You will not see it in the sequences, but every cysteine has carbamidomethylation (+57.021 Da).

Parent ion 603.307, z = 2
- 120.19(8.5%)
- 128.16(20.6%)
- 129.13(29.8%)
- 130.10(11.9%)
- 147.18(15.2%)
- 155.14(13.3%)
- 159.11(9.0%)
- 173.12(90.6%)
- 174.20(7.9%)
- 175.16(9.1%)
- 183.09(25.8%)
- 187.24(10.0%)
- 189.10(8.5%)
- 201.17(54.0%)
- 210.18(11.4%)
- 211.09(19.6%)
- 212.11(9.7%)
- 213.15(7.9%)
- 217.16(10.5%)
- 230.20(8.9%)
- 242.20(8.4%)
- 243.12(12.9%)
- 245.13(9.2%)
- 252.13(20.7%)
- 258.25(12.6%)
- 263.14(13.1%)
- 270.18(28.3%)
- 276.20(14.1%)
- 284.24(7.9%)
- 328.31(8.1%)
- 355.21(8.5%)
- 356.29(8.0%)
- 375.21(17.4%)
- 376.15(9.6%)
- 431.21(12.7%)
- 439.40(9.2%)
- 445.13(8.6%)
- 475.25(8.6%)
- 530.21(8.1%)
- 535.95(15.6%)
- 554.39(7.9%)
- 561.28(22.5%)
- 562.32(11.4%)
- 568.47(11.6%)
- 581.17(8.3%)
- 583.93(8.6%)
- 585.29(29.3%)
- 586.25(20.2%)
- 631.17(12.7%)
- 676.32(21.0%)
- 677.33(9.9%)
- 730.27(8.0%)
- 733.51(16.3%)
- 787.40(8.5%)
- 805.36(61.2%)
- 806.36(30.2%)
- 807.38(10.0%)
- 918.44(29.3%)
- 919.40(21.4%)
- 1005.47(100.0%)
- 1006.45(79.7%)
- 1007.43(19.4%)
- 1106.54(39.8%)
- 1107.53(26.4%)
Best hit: VTSIQ[Deamidated]DWVQ[Deamidated]K
Probability: 99%
Competing matches: none
Modifications: deamidation on Q5 and deamidation on Q9 | Chemical formula: C54H84N12O19 | Theoretical neutral mass: 1204.5976 Da | Cleavages seen: 9 of 9 | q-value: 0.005 | Residues whose order the peaks leave open: none
Peak identities: 1005.47 [y8], 173.12 [a2], 1006.45 [y8+i], 805.36 [y6], 201.17 [b2], 1106.54 [y9], 806.36 [y6+i], 129.13 [y1-18], 918.44 [y7], 270.18 [b3-18], 1107.53 [y9+i], 183.09 [b2-18], 561.28 [y4], 919.40 [y7+i], 676.32 [y5], 375.21 [y3], 147.18 [y1], 276.20 [y2], 677.33 [y5+i], 159.11 [imm(W)], 787.40 [y6-18], 530.21 [b5]

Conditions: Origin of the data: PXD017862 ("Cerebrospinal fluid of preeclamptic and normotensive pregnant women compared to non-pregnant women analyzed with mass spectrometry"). Sample organism: Homo sapiens. Sample details: material: cerebrospinal fluid. Digestion protease: trypsin. Acquisition: HCD on Orbitrap Fusion Lumos. Fragments were measured at unit resolution, so match them within 0.5 m/z.